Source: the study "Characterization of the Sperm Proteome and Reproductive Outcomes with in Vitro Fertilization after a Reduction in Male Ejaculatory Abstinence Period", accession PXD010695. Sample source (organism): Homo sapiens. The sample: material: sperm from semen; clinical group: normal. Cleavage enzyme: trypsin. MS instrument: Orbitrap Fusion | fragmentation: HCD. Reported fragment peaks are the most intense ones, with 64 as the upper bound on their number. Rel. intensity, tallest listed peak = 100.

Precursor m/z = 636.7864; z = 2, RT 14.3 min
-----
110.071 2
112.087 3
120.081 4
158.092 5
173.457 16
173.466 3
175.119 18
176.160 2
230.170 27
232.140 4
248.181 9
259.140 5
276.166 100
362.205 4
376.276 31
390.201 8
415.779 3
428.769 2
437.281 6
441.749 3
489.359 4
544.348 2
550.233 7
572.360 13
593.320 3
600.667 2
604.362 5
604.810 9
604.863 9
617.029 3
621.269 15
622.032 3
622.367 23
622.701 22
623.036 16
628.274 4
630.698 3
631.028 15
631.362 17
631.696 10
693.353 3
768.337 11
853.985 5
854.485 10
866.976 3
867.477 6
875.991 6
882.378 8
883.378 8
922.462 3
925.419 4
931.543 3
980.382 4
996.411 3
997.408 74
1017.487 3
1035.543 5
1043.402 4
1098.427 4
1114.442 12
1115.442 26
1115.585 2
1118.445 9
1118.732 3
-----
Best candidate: (tmt)-C(cam)C(cam)AFNDTR
Conf.: 99%
Alternative assignments: none
Molecular formula: C48[13C]4H82N15[15N]O17S2
Calculated mass: 1271.5590 Da
Precursor mass error: -0.6 ppm
Cleavages seen: 7 of 7
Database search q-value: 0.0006
From protein: Cell division cycle protein 23 homolog (CDC23, Q9UJX2)
Location: 536-543
Species: Homo sapiens
Observed mass: 1271.558 Da
Fragment annotation:
- y1, 175.119
- y2, 276.166
- y7, 883.378
- b1, 390.201
- b2, 550.233
- b3, 621.269
- b4, 768.337
- b5, 882.378
- b6, 997.408
- y1-17, 158.092
- y2-17, 259.140
- b6-17, 980.382
- a1, 362.205
- p-17^2, 628.274
- imm R-17, 112.087
- imm F, 120.081
- whole tag, 230.170